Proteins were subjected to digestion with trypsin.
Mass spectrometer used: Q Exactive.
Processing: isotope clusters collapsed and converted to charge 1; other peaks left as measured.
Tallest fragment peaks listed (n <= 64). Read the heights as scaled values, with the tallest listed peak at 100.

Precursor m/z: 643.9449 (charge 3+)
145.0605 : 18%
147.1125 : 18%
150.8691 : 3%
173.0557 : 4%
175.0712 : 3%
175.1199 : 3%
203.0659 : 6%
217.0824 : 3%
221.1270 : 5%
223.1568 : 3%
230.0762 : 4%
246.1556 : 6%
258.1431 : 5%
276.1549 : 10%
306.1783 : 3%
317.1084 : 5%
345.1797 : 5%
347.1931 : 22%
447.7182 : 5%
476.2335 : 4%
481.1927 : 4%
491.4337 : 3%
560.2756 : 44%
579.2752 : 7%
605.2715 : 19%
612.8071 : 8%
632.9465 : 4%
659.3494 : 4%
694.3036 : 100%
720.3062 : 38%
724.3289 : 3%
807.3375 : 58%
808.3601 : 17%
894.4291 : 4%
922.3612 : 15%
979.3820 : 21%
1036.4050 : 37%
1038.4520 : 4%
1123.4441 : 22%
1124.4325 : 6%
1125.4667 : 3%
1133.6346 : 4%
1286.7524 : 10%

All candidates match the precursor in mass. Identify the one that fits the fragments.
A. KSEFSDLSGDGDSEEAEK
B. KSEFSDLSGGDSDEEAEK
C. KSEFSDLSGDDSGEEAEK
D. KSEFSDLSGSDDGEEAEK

KSEFSDLSGGDSDEEAEK, option B.

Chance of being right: 99%
Peak assignments:
145.06: int SG
147.11: y1
173.06: int GD
175.07: int SD-28
203.07: int SD
217.08: int SE
230.08: int GGD
258.14: y2-18
276.15: y2
317.11: int SGGD
345.18: b3
347.19: y3
447.72: b8^2+
476.23: y4
481.19: y9-18^2+
579.28: b5
605.27: y5
694.30: b6
720.31: y6
807.34: y7
894.43: b8
922.36: y8
979.38: y9
1036.41: y10
1123.44: y11